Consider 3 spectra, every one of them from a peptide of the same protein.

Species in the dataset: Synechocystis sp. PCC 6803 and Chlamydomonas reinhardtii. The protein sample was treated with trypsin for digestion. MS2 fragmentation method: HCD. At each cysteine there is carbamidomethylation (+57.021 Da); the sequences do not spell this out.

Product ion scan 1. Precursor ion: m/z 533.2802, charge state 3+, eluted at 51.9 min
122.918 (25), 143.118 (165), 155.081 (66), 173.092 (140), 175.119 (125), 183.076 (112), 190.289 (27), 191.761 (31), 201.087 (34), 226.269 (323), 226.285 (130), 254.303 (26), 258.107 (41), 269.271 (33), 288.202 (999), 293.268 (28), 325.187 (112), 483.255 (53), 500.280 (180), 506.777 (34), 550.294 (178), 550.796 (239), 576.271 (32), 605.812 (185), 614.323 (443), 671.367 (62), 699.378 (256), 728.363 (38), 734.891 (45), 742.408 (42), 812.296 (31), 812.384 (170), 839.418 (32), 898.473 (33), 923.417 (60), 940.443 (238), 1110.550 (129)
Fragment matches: [(288.20, "y2"), (614.32, "y10^2+"), (699.38, "y12^2+"), (550.80, "y9^2+ isotope"), (605.81, "y10-17^2+"), (500.28, "y4"), (550.29, "y9^2+"), (173.09, "a2"), (175.12, "y1"), (183.08, "b2-18"), (483.26, "y4-17"), (734.89, "y13^2+"), (742.41, "y6"), (258.11, "b3"), (201.09, "b2"), (506.78, "y8^2+")]
Best match: EAGLQSNRLEPDLR
Match probability: 0.99
Also possible: none found

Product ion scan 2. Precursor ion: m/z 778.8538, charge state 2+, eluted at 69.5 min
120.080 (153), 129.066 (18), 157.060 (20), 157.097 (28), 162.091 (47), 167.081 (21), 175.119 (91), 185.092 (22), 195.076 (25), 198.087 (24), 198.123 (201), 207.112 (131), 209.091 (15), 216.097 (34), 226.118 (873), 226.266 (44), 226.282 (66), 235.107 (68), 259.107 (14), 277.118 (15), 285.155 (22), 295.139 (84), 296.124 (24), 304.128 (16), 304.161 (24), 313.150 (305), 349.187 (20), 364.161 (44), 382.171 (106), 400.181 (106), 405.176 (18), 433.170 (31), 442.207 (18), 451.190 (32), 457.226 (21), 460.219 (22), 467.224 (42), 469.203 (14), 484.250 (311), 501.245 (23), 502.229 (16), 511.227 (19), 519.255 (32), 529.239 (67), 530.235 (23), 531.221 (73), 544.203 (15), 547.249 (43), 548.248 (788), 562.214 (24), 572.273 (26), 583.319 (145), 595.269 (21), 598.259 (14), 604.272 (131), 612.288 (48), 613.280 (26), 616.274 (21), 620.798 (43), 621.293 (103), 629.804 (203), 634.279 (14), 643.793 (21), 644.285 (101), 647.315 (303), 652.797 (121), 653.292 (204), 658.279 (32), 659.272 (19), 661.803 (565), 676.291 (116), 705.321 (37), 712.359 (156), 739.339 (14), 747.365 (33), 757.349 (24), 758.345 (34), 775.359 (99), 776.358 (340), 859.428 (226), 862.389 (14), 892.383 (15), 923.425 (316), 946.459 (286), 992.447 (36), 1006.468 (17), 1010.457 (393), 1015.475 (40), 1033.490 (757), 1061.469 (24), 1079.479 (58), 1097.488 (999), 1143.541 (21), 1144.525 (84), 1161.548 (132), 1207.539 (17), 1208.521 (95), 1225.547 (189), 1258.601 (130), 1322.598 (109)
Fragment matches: [(1097.49, "y9"), (226.12, "int. PQ"), (548.25, "y4"), (1033.49, "y9-64"), (661.80, "y11^2+"), (1010.46, "y8"), (776.36, "y6"), (923.43, "y7"), (484.25, "y4-64"), (313.15, "int. SPQ"), (647.32, "y5"), (946.46, "y8-64"), (859.43, "y7-64"), (653.29, "y11-17^2+"), (629.80, "y11-64^2+"), (198.12, "int. PQ-28"), (1225.55, "y10"), (712.36, "y6-64"), (120.08, "Imm-F"), (583.32, "y5-64"), (1161.55, "y10-64"), (207.11, "a2"), (604.27, "y10-18^2+"), (1258.60, "y11-64"), (652.80, "y11-18^2+"), (676.29, "int. PQSSFE"), (1322.60, "y11"), (400.18, "int. SPQS"), (1208.52, "y10-17"), (175.12, "y1"), (295.14, "int. SPQ-18"), (531.22, "y4-17"), (235.11, "b2"), (529.24, "b5-18"), (1079.48, "y9-18"), (547.25, "b5"), (705.32, "y12^2+"), (758.35, "y6-18"), (216.10, "int. QS"), (451.19, "y3"), (519.26, "a5"), (157.10, "int. SP-28"), (613.28, "y10^2+"), (304.16, "y2"), (198.09, "int. QS-18"), (530.24, "y4-18"), (460.22, "b4"), (185.09, "int. SP"), (167.08, "int. SP-18"), (616.27, "b6-18"), (442.21, "b4-18"), (1207.54, "y10-18"), (892.38, "b8-18"), (277.12, "int. FE"), (634.28, "b6"), (259.11, "int. FE-18")]
Best match: FSPQSSFEVPM(ox)ER
Match probability: 0.99
Also possible: none found

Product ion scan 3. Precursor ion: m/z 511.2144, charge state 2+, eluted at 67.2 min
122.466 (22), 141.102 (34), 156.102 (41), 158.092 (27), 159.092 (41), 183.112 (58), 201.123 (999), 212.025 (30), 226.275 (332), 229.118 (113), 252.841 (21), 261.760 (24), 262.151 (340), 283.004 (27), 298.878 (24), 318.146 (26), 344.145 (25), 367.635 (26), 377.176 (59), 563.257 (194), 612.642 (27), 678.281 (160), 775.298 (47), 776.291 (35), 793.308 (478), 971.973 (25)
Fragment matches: [(201.12, "a2"), (793.31, "y6"), (262.15, "y2"), (563.26, "y4"), (678.28, "y5"), (229.12, "b2"), (377.18, "y3"), (775.30, "y6-18"), (159.09, "Imm-W"), (776.29, "y6-17"), (158.09, "y1-17"), (344.15, "b3")]
Best match: DLDDWDSR
Match probability: 0.99
Also possible: none found

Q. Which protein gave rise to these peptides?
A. Iron-sulfur cluster biosynthesis family (CHLRE_07g338350v5, A0A2K3DKE5, Chlamydomonas reinhardtii).

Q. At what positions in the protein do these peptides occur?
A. EAGLQSNRLEPDLR (109-122), FSPQSSFEVPMER (410-422), DLDDWDSR (591-598).

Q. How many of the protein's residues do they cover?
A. 35 of 638 amino acid residues (5%).